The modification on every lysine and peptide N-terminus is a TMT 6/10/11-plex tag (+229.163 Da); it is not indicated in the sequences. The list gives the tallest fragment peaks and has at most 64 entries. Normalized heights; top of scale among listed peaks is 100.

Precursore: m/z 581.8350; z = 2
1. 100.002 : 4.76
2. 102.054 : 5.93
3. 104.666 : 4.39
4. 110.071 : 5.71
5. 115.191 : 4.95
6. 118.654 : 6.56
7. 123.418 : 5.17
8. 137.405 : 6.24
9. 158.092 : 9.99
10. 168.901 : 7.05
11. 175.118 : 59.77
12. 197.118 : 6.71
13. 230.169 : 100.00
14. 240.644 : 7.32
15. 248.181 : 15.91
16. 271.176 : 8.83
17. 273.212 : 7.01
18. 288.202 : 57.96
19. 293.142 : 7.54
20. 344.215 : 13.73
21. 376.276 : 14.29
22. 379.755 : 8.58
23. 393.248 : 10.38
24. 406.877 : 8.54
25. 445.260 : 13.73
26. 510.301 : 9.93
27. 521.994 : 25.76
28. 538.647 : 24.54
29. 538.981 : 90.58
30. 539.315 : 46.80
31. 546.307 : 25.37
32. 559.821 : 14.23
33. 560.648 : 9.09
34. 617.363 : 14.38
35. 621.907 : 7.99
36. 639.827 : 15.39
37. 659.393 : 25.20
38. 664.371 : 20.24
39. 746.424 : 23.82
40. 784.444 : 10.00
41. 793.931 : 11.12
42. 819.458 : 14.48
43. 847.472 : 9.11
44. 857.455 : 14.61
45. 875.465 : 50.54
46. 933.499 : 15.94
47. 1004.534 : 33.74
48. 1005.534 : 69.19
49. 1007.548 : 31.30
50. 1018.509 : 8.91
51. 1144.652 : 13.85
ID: NTTISELR
ID confidence: 99%
Modifications: only the fixed ones | Molecular formula: C46[13C]4H88N13[15N]O17 | Monoisotopic mass: 1161.6556 Da | Intensity explained: 43% | Cleavages seen: 7 of 7 | Protein match: Desmoplakin (DSP, A0A8I3P212) | Position in protein: 1749-1756 | Species: Canis lupus | Measured neutral mass: 1161.655 Da
Peak labels:
- 102.054: imm. E
- 158.092: y1-NH3
- 175.118: y1
- 230.169: intact tag
- 271.176: y2-NH3
- 288.202: y2
- 344.215: b1
- 445.260: b2
- 546.307: b3
- 617.363: y5
- 659.393: b4
- 746.424: b5
- 819.458: y7
- 847.472: a6
- 857.455: b6-H2O
- 875.465: b6

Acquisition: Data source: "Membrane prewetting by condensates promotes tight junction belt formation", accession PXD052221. Source species: Canis lupus familiaris. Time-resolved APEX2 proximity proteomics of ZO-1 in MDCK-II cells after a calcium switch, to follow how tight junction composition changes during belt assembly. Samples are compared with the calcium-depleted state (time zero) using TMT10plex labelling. The sample: strain: MDCK-II. The peptides result from digestion with trypsin. Instrument for these spectra: Orbitrap Fusion Lumos.